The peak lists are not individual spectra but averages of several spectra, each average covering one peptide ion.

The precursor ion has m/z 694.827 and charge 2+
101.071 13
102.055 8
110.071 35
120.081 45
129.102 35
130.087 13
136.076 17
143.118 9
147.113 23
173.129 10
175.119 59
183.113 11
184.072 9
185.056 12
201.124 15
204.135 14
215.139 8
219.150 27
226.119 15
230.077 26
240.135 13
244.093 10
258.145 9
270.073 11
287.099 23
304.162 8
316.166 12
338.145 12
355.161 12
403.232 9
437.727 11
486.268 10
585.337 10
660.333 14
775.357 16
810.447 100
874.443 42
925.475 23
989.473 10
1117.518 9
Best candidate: NN(deam)GIDPQVM(ox)VER (prob. 85%); else N(deam)NGIDPQVM(ox)VER (prob. 15%)
Positional isomers that this scan does not fully resolve.
Calculated mass: 1387.6402 Da; Matched intensity: 47%; Source protein: Leucine--tRNA ligase (leuS, P07813); Residues whose order the peaks leave open: N1-N2, P6-M9
Identified fragments for the first candidate:
101.071 13 immonium Q
102.055 8 immonium E
110.071 35 unknown
120.081 45 unknown
129.102 35 unknown
130.087 13 unknown
136.076 17 unknown
143.118 9 unknown
147.113 23 unknown
173.129 10 unknown
175.119 59 y(1)
183.113 11 unknown
184.072 9 unknown
185.056 12 unknown
201.124 15 unknown
204.135 14 unknown
215.139 8 unknown
219.150 27 unknown
226.119 15 unknown
230.077 26 b(2)
240.135 13 unknown
244.093 10 unknown
258.145 9 unknown
270.073 11 b(3)-NH3
287.099 23 b(3)
304.162 8 y(2)
316.166 12 unknown
338.145 12 unknown
355.161 12 unknown
403.232 9 y(3)
437.727 11 y(7)++
486.268 10 y(4)-CH4SO
585.337 10 y(5)-CH4SO
660.333 14 unknown
775.357 16 unknown
810.447 100 y(7)-CH4SO
874.443 42 y(7)
925.475 23 y(8)-CH4SO
989.473 10 y(8)
1117.518 9 unknown

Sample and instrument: Organism: Escherichia coli. Precursor fragmentation: HCD.